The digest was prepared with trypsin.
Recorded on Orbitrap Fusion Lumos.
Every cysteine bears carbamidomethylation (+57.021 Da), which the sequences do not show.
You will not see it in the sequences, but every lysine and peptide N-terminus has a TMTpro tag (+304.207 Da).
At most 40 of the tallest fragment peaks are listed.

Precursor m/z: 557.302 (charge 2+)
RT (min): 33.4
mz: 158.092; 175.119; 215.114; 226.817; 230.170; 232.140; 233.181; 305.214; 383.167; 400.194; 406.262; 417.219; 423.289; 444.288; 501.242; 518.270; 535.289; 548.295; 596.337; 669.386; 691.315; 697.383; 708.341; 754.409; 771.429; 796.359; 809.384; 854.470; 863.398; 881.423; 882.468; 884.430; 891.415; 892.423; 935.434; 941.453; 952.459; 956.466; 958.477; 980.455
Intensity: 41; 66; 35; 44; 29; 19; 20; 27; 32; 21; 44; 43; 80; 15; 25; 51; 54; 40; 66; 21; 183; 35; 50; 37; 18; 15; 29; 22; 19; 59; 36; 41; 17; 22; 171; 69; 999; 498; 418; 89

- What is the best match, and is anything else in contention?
  TW[Trp->Kynurenin]TGQGR 90%

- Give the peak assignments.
  - y(1)-NH3, 158.092
- y(1), 175.119
- y(2)-NH3, 215.114
- y(2), 232.140
- tag ion, 305.214
- y(4)-NH3, 400.194
- b(1), 406.262
- y(4), 417.219
- y(5)-NH3, 501.242
- y(5), 518.270
- precursor-H2O++, 548.295
- b(2), 596.337
- a(3), 669.386
- y(6)-NH3, 691.315
- b(3), 697.383
- y(6), 708.341
- b(4), 754.409
- a(5), 854.470
- b(5), 882.468